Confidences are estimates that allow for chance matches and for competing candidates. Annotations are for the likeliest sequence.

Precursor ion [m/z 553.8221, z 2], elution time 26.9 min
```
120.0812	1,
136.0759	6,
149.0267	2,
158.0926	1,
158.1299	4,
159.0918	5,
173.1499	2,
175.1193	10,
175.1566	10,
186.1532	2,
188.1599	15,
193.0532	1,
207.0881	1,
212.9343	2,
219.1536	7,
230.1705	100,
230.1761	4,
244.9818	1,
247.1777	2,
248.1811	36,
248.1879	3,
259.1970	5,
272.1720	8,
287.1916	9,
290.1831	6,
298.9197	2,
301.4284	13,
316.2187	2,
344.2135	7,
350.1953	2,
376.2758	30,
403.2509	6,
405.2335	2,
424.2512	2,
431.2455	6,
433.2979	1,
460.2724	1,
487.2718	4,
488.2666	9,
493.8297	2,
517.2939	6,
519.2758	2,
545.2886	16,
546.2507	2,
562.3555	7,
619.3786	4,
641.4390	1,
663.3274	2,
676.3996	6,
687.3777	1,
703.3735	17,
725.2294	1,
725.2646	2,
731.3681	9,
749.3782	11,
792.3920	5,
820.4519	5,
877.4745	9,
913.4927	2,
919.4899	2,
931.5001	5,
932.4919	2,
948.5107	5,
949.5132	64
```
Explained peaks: imm(W) 159.0918; cleaved tag 230.1705; a1 259.1970; b1 287.1916; a2 316.2187; b2 344.2135; y1 376.2758; a3 403.2509; b3 431.2455; a4 460.2724; b4 488.2666; a5 517.2939; b5 545.2886; y2 562.3555; y3 619.3786; y4 676.3996; a6 703.3735; b6 731.3681; y6 820.4519
Putative peptide: (+229.16)-GGSGGWK(+229.16)
Estimated confidence: 0.99
Molecular formula: C44[13C]8H81N11[15N]2O13
Precursor mass error: +1.0 ppm
Share of listed intensity explained: 48%
Cleavages seen: 6 of 6
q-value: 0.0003
From protein: Protein-glutamine gamma-glutamyltransferase K (Tgm1, Q9JLF6)
Residues: 187-193
Organism: Mus musculus

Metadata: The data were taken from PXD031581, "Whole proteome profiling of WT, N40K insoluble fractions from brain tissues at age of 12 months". The analysed material came from Mus musculus. Sample details: run type: fraction series; material: hippocampus; time: 12 months of age; extract: RIPA-insoluble fraction (8 M urea, 2% SDS); tmt mix: wild type and N40K transgenic; fraction: 15. Protease for the digest: trypsin. For these measurements the instrument was Q Exactive HF and fragmentation was done by HCD.